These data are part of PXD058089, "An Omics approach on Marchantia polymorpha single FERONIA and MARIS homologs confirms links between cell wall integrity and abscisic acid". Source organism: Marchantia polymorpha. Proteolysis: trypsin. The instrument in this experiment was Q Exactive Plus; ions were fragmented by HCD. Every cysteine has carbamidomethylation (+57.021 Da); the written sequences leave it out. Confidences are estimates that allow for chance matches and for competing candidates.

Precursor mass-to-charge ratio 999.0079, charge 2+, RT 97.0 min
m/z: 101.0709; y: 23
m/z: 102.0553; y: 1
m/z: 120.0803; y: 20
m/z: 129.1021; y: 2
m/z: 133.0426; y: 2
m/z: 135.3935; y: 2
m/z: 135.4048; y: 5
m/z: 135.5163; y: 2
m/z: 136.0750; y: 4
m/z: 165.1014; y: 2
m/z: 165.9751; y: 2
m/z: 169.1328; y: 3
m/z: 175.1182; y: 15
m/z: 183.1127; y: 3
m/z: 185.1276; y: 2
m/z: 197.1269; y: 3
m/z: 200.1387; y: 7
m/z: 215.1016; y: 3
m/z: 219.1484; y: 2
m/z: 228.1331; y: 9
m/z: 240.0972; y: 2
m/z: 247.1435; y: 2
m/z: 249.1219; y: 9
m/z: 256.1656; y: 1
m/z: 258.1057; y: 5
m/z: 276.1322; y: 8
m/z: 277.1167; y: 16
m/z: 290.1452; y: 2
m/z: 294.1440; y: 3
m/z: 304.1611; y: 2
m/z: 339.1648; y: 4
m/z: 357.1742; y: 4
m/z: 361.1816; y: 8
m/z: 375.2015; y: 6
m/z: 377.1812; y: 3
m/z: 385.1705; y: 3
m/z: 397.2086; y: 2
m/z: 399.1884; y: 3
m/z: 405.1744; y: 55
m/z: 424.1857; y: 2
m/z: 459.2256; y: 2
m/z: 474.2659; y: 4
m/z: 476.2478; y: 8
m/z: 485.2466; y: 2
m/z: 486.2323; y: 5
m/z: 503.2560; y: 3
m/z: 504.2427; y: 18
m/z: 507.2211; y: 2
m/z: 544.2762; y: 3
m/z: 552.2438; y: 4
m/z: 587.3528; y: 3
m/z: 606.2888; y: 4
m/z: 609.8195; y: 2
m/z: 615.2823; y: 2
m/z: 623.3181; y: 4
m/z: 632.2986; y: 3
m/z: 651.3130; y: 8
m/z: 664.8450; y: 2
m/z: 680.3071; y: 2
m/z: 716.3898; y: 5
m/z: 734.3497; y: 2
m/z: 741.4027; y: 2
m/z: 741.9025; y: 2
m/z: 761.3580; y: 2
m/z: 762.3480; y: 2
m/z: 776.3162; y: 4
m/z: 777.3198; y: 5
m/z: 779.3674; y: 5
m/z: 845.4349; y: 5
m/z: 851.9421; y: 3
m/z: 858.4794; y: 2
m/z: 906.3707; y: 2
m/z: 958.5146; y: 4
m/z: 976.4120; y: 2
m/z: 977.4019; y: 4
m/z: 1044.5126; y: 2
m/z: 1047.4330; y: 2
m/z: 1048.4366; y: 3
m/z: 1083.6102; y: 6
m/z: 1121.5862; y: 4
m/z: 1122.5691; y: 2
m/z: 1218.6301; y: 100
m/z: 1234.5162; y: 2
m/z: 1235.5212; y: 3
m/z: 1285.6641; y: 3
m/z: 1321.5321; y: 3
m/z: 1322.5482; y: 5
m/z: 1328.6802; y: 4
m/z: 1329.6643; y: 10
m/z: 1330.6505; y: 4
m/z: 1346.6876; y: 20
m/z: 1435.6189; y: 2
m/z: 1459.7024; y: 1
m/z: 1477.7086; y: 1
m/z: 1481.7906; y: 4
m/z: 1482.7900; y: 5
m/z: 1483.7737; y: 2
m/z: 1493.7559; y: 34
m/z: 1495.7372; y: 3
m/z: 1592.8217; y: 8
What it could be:
- FEQVFQPYLEELIADR (secure, 99%)
PTMs: none; Chemical formula: C93H137N21O28; Share of listed intensity explained: 76%; Protein's organism: Marchantia polymorpha; Precursor neutral mass: 1996.001 Da; Order taken from the database: F1-E2
Annotation:
Imm-Q 101.0709
Imm-E 102.0553
Imm-F 120.0803
Imm-Y 136.0750
y1 175.1182
int IA 185.1276
int QV-28 200.1387
int VF-28 219.1484
int QV 228.1331
int EQ-18 240.0972
int VF 247.1435
a2 249.1219
int EQ 258.1057
int FQ 276.1322
b2 277.1167
y2 290.1452
int EQV-18 339.1648
int EQV 357.1742
y3 361.1816
int QVF 375.2015
a3 377.1812
b3 405.1744
y4 474.2659
a4 476.2478
b4-18 486.2323
int QVFQ 503.2560
b4 504.2427
y5 587.3528
y10^2 609.8195
a5 623.3181
b5 651.3130
y11-18^2 664.8450
y6 716.3898
b6-18 761.3580
b6-17 762.3480
b6 779.3674
y7 845.4349
y14-18^2 851.9421
y8 958.5146
y9 1121.5862
y10 1218.6301
y11-18 1328.6802
y11-17 1329.6643
y11 1346.6876
y12 1493.7559
y13 1592.8217